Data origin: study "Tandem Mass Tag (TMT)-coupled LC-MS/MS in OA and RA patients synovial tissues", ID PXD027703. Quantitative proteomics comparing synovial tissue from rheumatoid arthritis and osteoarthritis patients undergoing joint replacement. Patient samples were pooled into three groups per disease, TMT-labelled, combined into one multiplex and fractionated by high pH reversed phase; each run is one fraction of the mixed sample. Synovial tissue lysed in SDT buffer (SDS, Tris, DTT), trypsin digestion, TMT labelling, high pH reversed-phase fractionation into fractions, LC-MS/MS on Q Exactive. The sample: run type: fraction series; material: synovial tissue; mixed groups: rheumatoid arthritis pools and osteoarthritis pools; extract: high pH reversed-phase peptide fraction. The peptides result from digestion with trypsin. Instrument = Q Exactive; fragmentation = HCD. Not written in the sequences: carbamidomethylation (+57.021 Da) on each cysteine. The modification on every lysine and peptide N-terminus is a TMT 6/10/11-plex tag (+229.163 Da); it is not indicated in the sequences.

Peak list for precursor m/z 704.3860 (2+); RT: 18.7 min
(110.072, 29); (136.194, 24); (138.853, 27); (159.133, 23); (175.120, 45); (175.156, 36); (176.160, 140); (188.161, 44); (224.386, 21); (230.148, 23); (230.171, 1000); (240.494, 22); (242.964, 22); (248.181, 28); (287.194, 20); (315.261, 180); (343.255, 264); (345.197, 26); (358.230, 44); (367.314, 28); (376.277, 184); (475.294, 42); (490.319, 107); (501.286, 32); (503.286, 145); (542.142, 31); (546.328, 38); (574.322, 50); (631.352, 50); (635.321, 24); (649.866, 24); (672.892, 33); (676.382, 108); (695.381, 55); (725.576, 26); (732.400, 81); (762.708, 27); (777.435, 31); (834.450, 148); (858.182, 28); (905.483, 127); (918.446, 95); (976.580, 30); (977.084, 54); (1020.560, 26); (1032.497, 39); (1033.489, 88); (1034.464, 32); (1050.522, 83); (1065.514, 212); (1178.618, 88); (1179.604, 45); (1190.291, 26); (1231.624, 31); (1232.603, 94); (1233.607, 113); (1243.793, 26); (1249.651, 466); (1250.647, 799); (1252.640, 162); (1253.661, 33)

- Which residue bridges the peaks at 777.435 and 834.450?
  A difference of 57.015 is observed; it matches glycine (G), residue mass 57.021.

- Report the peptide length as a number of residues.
  9 residues in total.

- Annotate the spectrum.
  whole tag 230.171
b1 343.255
y8 1065.514
y1 376.277
a1 315.261
y6 834.450
b2 503.286
y7 905.483
y4 676.382
y2 490.319
b7 918.446
b5 732.400
p-H2O^2+ 695.381
b3 574.322
b4 631.352
a2 475.294
b8 1032.497
a3 546.328
y5 777.435

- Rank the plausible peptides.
  LCAGTGENK [confident]